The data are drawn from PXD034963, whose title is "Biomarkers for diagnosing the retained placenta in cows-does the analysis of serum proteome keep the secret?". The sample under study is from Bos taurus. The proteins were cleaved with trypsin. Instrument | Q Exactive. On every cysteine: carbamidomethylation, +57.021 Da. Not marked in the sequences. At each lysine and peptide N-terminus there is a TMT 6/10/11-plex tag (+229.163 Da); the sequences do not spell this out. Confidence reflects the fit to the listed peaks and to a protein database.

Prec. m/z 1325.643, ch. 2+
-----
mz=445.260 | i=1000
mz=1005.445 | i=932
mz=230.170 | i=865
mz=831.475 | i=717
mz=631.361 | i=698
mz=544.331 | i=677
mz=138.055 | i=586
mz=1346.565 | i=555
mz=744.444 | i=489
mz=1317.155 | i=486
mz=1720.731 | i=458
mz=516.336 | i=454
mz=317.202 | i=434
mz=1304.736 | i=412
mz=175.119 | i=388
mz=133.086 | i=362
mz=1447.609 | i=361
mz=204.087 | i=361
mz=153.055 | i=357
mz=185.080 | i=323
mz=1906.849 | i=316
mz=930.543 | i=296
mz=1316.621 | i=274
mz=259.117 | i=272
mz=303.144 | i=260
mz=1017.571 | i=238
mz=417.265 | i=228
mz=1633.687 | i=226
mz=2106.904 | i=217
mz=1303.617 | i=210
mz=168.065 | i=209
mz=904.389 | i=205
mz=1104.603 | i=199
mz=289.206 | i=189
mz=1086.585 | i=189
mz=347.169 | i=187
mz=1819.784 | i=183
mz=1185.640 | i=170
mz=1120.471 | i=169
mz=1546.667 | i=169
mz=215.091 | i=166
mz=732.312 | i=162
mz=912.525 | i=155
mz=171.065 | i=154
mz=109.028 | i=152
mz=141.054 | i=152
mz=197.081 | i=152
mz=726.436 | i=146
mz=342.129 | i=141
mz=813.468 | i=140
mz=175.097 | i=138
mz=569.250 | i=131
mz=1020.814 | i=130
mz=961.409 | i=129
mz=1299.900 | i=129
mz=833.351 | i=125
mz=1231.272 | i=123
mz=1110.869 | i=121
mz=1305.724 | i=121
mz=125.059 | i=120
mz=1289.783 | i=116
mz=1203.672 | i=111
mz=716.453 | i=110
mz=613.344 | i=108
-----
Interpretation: SQVSLSVSSVTPEDTATYYCAR
Confidence: firm
Next best: nothing close
Elemental formula: C110[13C]4H181N28[15N]O41S
Explained intensity: 68%
Residues whose order the peaks leave open: P12-E13, Y19-A21
Matched peaks: y_1 (175.119); y_4 (569.250); y_5 (732.312); y_6 (833.351); y_7 (904.389); y_8 (1005.445); y_9 (1120.471); y_11 (1346.565); y_12 (1447.609); y_13 (1546.667); y_14 (1633.687); y_15 (1720.731); y_16 (1819.784); y_17 (1906.849); b_1 (317.202); b_2 (445.260); b_3 (544.331); b_4 (631.361); b_5 (744.444); b_6 (831.475); b_7 (930.543); b_8 (1017.571); b_9 (1104.603); b_10 (1203.672); b_11 (1304.736); b_4-H2O (613.344); b_5-H2O (726.436); b_6-H2O (813.468); b_7-H2O (912.525); b_9-H2O (1086.585); a_1 (289.206); a_2 (417.265); a_3 (516.336); a_5 (716.453); precursor-H2O(2+) (1316.621); internal PED (342.129); whole tag (230.170)